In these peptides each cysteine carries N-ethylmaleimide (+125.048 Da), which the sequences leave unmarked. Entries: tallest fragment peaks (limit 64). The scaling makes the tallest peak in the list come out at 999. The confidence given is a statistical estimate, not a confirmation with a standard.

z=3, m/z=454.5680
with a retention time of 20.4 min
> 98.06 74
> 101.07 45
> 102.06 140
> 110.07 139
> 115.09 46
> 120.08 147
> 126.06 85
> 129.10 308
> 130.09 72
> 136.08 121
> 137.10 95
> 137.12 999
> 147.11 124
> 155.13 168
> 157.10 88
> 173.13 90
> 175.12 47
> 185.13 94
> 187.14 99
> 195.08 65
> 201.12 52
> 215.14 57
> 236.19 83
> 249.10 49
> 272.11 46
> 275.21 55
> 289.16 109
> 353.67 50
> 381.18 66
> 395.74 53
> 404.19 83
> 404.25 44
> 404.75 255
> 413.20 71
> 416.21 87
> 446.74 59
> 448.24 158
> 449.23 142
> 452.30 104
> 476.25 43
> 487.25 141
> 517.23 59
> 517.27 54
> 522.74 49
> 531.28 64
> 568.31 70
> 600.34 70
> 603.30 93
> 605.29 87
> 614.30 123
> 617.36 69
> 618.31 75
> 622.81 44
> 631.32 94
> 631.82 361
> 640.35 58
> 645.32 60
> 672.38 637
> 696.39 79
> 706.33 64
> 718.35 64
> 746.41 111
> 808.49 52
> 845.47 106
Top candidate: VGGSSEVEVNEKK
Conf.: almost certain
PTMs: none
Formula: C56H96N16O23
Monoisotopic mass: 1360.6834 Da
Matched intensity: 24%
Backbone bonds with an ion: 9 of 12
Neutral mass: 1360.682 Da
Order taken from the database: G3-S4, S5-E6, V9-N10
Matched peaks: Imm-E at 102.06, a2 at 129.10, y1-NH3 at 130.09, y1 at 147.11, b2 at 157.10, y2 at 275.21, y3 at 404.25, b6 at 517.23, y9²⁺ at 531.28, y5-NH3 at 600.34, y11²⁺ at 603.30, y5 at 617.36, y12-H2O²⁺ at 622.81, y12²⁺ at 631.82, y6 at 746.41, y7 at 845.47

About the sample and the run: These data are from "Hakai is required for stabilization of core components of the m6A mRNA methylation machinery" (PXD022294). The material is from Drosophila melanogaster. Experimental condition: strain: S2R+; material: cells; silac mix: Hakai knockdown (heavy) vs lacZ control knockdown (light), forward. Protease: trypsin. Instrument: Q Exactive Plus; fragmentation: HCD.